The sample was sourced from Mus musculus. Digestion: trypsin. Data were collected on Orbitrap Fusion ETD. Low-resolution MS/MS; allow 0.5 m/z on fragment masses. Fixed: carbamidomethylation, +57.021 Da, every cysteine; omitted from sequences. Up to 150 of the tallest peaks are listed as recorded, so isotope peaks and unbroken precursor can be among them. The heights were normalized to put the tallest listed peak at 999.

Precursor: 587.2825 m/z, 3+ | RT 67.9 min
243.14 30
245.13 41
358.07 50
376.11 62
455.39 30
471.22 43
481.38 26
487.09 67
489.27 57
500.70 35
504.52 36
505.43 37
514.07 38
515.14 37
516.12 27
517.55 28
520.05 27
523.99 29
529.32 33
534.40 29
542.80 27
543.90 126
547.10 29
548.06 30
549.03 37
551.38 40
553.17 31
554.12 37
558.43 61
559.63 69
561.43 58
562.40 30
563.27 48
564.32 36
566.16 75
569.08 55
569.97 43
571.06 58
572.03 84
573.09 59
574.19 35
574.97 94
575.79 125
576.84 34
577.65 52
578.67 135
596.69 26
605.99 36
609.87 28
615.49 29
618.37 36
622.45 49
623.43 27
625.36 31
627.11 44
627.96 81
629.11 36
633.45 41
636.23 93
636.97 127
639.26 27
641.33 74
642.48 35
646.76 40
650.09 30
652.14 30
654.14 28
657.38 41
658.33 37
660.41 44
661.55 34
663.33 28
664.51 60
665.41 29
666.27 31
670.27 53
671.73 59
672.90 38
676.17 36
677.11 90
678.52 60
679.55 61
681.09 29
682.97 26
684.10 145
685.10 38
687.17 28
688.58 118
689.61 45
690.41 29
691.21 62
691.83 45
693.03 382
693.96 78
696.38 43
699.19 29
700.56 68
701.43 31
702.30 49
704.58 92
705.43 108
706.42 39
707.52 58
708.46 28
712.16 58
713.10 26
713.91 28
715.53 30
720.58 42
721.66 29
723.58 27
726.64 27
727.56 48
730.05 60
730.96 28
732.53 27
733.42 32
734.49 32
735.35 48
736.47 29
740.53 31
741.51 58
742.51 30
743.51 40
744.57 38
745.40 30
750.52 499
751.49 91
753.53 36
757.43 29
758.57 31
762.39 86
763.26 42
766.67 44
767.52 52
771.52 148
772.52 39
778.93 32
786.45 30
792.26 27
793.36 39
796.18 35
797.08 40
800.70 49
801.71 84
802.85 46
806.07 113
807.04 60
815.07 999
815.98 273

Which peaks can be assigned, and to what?
m/z 636.23: y5
m/z 684.10: b14-H2O²⁺
m/z 693.03: b14²⁺
m/z 750.52: b15²⁺
m/z 762.39: y15-H2O²⁺
m/z 771.52: y15²⁺
m/z 806.07: b16-H2O²⁺
m/z 815.07: b16²⁺

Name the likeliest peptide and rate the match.
  SMAASGNLGHTPFLDEL (confident)

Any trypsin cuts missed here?
No.

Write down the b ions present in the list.
b14, b15 and b16.